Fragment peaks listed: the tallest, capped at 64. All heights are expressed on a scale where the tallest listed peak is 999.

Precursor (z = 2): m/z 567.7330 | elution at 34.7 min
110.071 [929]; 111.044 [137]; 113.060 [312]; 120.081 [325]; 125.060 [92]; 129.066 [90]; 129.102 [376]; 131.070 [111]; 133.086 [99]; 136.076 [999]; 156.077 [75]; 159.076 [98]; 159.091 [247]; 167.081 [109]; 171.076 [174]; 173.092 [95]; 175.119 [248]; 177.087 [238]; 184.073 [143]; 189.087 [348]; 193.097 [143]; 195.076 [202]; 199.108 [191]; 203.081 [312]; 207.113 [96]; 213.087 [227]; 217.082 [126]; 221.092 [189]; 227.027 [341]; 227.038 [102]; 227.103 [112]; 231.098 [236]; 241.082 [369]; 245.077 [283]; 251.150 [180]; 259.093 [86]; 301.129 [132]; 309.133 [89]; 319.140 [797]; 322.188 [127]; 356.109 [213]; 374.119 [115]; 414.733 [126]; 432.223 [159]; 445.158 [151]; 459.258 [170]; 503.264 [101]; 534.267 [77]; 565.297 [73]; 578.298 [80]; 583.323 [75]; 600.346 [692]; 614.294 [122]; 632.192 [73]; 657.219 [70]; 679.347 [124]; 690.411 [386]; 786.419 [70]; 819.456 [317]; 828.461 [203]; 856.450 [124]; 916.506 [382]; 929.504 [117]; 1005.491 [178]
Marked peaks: y2 at 319.140 | y3 at 432.223 | y4 at 503.264 | b2 at 259.093 | b3 at 374.119 | y2-H2O at 301.129 | y5-H2O at 614.294 | b2-H2O at 241.082 | b3-H2O at 356.109 | a2 at 231.098 | internal-ALH at 322.188 | internal-DEEA at 445.158 | imm. H at 110.071 | imm. Y at 136.076
Possible sequences:
1. EEDEEALHY [firm]
Modified residues: none
Formula: C48H67N11O21
Error: +0.1 ppm
Share of listed intensity explained: 33%
Backbone bonds with an ion: 5 of 8
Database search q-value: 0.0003
Measured neutral mass: 1133.451 Da
Order not shown by the fragments: H8-Y9

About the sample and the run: The sample material stems from Homo sapiens. Sample details: material: lung tumor tissue; clinical group: non-small cell lung carcinoma; extract: MHC class I immunoprecipitation (W6/32), eluted peptides. These peptides were analyzed without prior protease digestion. The spectra were recorded on orbitrap.